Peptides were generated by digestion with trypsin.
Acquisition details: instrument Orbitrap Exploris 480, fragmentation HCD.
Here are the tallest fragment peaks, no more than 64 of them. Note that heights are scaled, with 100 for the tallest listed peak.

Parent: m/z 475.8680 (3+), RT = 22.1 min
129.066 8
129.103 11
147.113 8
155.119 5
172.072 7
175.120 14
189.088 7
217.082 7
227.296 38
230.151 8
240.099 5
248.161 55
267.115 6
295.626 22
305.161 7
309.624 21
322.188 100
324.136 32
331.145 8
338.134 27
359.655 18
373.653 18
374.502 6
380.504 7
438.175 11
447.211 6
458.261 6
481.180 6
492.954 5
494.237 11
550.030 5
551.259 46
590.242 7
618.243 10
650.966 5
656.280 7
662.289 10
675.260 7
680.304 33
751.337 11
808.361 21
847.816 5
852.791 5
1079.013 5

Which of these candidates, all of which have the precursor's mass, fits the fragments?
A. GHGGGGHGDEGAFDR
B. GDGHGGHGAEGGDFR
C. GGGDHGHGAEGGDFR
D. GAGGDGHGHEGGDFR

Result: C, GGGDHGHGAEGGDFR.

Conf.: 0.99
Fragment ions: 322.19 = y2+; 551.26 = y5+; 680.30 = y6+; 338.13 = b8++; 309.62 = b7++; 808.36 = y8+; 373.65 = b9++; 175.12 = y1+; 494.24 = y4+; 438.18 = b10++; 751.34 = y7+; 662.29 = y6-H2O+; 618.24 = b7+; 129.07 = GA internal; 675.26 = b8+; 172.07 = b3+; 305.16 = y2-NH3+; 590.24 = a7+; 656.28 = y13++; 481.18 = b6+